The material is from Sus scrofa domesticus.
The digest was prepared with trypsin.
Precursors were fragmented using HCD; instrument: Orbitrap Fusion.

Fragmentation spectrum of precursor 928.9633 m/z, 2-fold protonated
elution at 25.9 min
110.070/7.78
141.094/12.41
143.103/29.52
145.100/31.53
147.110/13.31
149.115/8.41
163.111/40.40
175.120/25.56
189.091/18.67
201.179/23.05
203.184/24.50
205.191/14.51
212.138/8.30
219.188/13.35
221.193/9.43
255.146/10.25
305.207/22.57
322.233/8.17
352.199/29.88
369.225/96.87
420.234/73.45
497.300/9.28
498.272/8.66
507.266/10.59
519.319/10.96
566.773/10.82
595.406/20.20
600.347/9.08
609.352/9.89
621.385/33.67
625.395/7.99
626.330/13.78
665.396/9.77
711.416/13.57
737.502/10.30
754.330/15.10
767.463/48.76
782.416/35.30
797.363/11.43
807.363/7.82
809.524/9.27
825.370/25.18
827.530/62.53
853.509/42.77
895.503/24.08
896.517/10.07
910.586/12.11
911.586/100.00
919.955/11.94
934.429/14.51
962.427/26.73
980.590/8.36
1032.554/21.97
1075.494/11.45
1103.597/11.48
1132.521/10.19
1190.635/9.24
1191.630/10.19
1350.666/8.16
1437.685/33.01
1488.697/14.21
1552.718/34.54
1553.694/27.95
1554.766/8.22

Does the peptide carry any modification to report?
Yes. Mods: an iTRAQ 8-plex tag on the N-terminus and carbamidomethylation on C3.

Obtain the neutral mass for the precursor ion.
The calculation (m/z − 1.00728) × 2 returns 1855.912 Da.

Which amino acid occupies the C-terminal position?
Arginine, written R.

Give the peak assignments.
y3 = 369.225, b1 = 420.234, y7 = 782.416, y13 = 1437.685, y3-NH3 = 352.199, b6 = 962.427, y1 = 175.120, b5 = 825.370, y8 = 895.503, y9 = 1032.554, b4 = 754.330, a6 = 934.429, b11 = 1488.697, y5 = 626.330, parent-H2O 2+ = 919.955, y10 = 1103.597, b7 = 1075.494, b8 2+ = 566.773, b2 = 507.266, y2-NH3 = 255.146, y11 isotope = 1191.630, b8 = 1132.521, y11 = 1190.635, y4 = 498.272, y12 = 1350.666, b5-H2O = 807.363, imm(H) = 110.070

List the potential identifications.
* (+304.21)-DSC(+57.02)SAHLGVQEPPR [firm]